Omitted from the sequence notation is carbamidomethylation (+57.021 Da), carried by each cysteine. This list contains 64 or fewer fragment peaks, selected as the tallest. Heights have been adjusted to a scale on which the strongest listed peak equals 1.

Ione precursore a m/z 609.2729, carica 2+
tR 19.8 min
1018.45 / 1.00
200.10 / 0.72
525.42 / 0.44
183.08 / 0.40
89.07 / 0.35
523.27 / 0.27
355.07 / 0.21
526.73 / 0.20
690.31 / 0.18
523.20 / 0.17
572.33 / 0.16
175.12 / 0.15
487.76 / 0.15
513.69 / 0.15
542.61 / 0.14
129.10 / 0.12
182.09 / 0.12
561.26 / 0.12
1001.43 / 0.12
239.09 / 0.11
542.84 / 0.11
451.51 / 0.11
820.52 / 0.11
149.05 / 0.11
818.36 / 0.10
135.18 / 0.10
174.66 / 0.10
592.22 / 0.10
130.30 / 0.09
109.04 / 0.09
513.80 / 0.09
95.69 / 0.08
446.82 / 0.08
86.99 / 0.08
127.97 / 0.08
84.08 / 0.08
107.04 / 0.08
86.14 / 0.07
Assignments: 175.12 -> y1, 561.26 -> y4, 690.31 -> y5, 818.36 -> y6, 1018.45 -> y8, 200.10 -> b2, 1001.43 -> y8-NH3, 182.09 -> b2-H2O, 183.08 -> b2-NH3
Proposed peptides:
- AQAEQEEQER (prob. 99%)
Modifications: none; Backbone bonds with an ion: 5 of 9; Taxon: Mus musculus; Precursor neutral mass: 1216.531 Da

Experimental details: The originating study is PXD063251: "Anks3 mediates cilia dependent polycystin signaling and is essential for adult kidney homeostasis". organism=Mus musculus. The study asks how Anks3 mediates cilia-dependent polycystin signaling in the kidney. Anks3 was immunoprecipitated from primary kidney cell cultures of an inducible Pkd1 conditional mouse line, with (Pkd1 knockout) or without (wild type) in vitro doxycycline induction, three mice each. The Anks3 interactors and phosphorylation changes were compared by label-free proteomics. Conditions of this sample: strain: Pkd1 flox/flox; Pax8rtTA; TetOCre; material: primary kidney cell culture; extract: anti-Anks3 immunoprecipitate, 75 kDa gel band. Proteolysis was carried out with trypsin. Acquired on Q Exactive Plus.